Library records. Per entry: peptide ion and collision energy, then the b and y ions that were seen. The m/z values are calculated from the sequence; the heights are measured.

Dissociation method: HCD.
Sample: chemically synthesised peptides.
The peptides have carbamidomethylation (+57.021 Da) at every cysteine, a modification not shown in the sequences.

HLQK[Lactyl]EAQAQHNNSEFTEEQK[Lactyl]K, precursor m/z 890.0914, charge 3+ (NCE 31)
147.11 325 y1
251.15 999 b2
290.17 19 b4²⁺
347.23 400 y2
354.69 22 b5²⁺
379.21 109 b3
454.24 116 b7²⁺
475.29 158 y3
579.32 108 b4
604.33 86 y4
622.31 84 b10²⁺
679.33 15 b11²⁺
708.37 82 b5
733.37 457 y5
736.36 149 b12²⁺
779.40 182 b6
779.87 42 b13²⁺
781.86 237 y12²⁺
834.42 59 y6
907.46 82 b7
917.93 69 b15²⁺
978.50 38 b8
980.95 98 y16²⁺
981.49 25 y7
1097.49 54 b18²⁺
1106.56 127 b9
1161.52 72 b19²⁺
1197.56 175 y9
1209.56 110 y19²⁺
1243.62 26 b10
1261.58 42 b20²⁺
1266.10 95 y20²⁺
1311.61 150 y10
1425.65 117 y11
1562.71 16 y12
1761.80 17 y14

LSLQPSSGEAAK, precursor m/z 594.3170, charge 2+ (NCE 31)
147.11 65 y1
201.12 236 b2
218.15 27 y2
289.19 40 y3
314.21 65 b3
325.16 19 y7²⁺
373.69 49 y8²⁺
418.23 12 y4
442.27 47 b4
475.25 39 y5
494.26 1 y10²⁺
537.77 6 y11²⁺
539.32 2 b5
562.28 41 y6
649.32 80 y7
713.38 3 b7
746.37 999 y8
874.43 43 y9
970.48 1 b10
987.51 39 y10
1074.54 39 y11

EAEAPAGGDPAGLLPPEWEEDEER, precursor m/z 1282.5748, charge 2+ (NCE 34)
175.12 213 y1
201.09 101 b2
304.16 58 y2
330.13 54 b3
433.20 145 y3
548.23 45 y4
626.28 44 b7
677.27 58 y5
798.33 76 b9
992.40 137 y7
1136.52 74 b13
1218.49 100 y9
1315.54 999 y10
1428.63 111 y11
1598.73 53 y13
1766.82 119 y15

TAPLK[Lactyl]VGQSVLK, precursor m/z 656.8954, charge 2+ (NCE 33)
147.11 175 y1
173.09 132 b2
260.20 156 y2
270.14 51 b3
359.27 18 y3
446.30 60 y4
465.78 50 y8²⁺
522.33 55 y9²⁺
570.85 999 y10²⁺
574.36 30 y5
583.34 24 b5
606.37 35 y11²⁺
631.38 467 y6
730.45 580 y7
930.56 599 y8
1043.65 225 y9
1140.70 331 y10

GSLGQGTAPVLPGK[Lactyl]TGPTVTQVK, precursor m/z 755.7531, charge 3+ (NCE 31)
145.06 33 b2
147.11 184 y1
246.18 68 y2
258.14 60 b3
315.17 57 b4
374.24 50 y3
386.73 107 y7²⁺
415.24 39 y8²⁺
443.22 44 b5
475.29 167 y4
500.25 38 b6
565.82 28 y10²⁺
574.36 72 y5
601.29 10 b7
642.86 999 y12²⁺
672.33 126 b8
675.40 29 y6
699.40 158 y13²⁺
747.40 27 b16²⁺
748.94 10 y14²⁺
769.38 29 b9
772.46 238 y7
797.46 43 y15²⁺
829.48 371 y8
832.98 7 y16²⁺
868.45 186 b10
930.53 416 y9
946.51 37 b20²⁺
976.05 5 y19²⁺
981.54 78 b11
1130.64 31 y10
1135.61 19 b13
1187.66 166 y11
1284.72 344 y12
1397.80 9 y13
1496.87 4 y14
1593.92 6 y15
1664.96 4 y16